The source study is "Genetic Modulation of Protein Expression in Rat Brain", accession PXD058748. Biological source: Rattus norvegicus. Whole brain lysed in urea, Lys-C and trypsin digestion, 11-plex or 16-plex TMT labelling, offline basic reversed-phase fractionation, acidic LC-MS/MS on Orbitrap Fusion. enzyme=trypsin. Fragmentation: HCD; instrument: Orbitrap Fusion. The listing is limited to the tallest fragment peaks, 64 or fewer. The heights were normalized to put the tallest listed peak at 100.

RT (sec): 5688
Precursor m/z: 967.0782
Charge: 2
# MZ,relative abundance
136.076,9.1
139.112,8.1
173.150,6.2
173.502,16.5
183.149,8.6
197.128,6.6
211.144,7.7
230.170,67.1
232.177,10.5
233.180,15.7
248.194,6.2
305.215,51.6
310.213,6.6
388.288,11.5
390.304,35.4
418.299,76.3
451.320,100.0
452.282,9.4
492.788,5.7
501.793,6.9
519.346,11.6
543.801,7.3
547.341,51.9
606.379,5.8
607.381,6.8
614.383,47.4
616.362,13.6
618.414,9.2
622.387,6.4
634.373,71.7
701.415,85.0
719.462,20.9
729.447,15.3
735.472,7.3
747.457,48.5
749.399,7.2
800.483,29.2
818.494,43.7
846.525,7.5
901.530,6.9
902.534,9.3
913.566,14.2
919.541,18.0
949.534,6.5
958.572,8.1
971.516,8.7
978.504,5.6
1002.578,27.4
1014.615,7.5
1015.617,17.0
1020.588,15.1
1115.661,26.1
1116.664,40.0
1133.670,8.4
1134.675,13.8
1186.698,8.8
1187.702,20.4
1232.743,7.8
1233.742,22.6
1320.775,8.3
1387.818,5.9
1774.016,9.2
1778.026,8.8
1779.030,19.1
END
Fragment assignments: 451.320 [y1 +K(tmtpro)]; 614.383 [y2 +Y]; 701.415 [y3 +S]; 800.483 [y4 +V]; 913.566 [y5 +L]; 1014.615 [y6 +T]; 1115.661 [y7 +T]; 1186.698 [y8 +A]; 418.299 [b1 +(tmtpro)-L]; 547.341 [b2 +E]; 634.373 [b3 +S]; 747.457 [b4 +I]; 818.494 [b5 +A]; 919.541 [b6 +T]; 1020.588 [b7 +T]; 1133.670 [b8 +L]; 1232.743 [b9 +V]; 616.362 [b3-H2O]; 729.447 [b4-H2O]; 901.530 [b6-H2O]; 1002.578 [b7-H2O]; 390.304 [a1]; 519.346 [a2]; 606.379 [a3]; 719.462 [a4]; 958.572 [p-NH3++]; 136.076 [imm(Y)]; 305.215 [tag ion]
Suggested sequence: (tmtpro)-LESIATTLVSYK(tmtpro) (prob. 0.99)
PTMs: a TMTpro tag on the N-terminus and a TMTpro tag on K12 | Monoisotopic mass: 1932.1429 Da | Precursor error: -0.5 ppm | Intensity explained: 66% | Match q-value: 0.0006 | Neutral mass: 1932.142 Da | Residues the ladder does not order: none